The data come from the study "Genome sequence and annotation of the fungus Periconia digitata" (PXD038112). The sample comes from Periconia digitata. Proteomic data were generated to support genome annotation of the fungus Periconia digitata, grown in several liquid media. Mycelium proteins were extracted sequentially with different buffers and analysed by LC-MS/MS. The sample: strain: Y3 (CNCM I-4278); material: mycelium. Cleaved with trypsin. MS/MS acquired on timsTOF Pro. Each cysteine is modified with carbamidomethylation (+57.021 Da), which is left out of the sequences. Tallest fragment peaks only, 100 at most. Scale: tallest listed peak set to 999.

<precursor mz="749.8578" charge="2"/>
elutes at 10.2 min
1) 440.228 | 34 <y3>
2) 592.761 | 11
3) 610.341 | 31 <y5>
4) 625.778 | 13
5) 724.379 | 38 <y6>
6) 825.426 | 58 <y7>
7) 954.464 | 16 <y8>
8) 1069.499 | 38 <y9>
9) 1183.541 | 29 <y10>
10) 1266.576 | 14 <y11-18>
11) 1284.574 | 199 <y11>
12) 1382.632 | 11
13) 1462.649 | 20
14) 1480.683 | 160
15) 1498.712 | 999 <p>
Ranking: {"TLTNDETNGLHQR": "99%"}
PTMs: none | Molecular formula: C60H99N21O24 | Calculated monoisotopic mass: 1497.7172 Da | Intensity explained: 87% | Taxon: Periconia digitata | Observed mass: 1497.701 Da